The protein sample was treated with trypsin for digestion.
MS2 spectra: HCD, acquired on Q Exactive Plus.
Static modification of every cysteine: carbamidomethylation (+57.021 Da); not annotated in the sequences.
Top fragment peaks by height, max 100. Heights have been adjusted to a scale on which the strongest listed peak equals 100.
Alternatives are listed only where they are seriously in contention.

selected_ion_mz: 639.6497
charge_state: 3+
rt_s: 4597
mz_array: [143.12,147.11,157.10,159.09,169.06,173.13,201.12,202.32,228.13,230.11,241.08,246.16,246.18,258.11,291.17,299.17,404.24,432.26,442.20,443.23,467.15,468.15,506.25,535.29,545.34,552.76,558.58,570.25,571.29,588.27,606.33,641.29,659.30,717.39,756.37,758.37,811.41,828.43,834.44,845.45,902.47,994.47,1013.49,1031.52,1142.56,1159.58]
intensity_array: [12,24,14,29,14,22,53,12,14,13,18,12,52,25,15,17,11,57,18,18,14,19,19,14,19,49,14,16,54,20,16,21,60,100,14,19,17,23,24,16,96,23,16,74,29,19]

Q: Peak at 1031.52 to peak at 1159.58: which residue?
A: They sit 128.06 apart, and that matches glutamine (Q) (residue mass 128.06).

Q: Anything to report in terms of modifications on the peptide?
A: No, none to report.

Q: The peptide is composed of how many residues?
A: 19 residues long.

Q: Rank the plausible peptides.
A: {"VTDGSGAAVQEGQGDLWVK": "confident"}

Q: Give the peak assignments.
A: {"147.11": "y1", "159.09": "immonium W", "173.13": "a2", "201.12": "b2", "228.13": "internal VQ", "230.11": "internal QE-CO", "246.18": "y2", "258.11": "internal QE", "299.17": "internal AVQ", "432.26": "y3", "443.23": "y8-NH3++", "545.34": "y4", "570.25": "b7-H2O", "571.29": "y10-H2O++", "588.27": "b7", "641.29": "b8-H2O", "659.30": "b8", "717.39": "y6", "758.37": "b9", "828.43": "y7-NH3", "845.45": "y7", "902.47": "y8", "1013.49": "y9-H2O", "1031.52": "y9", "1142.56": "y10-NH3", "1159.58": "y10"}
Likely co-fragmented peptide: GVQCDLAMIGSK [z=2] - b2 157.10, y3 291.17, y5 535.29, y6 606.33, y8 834.44, y9 994.47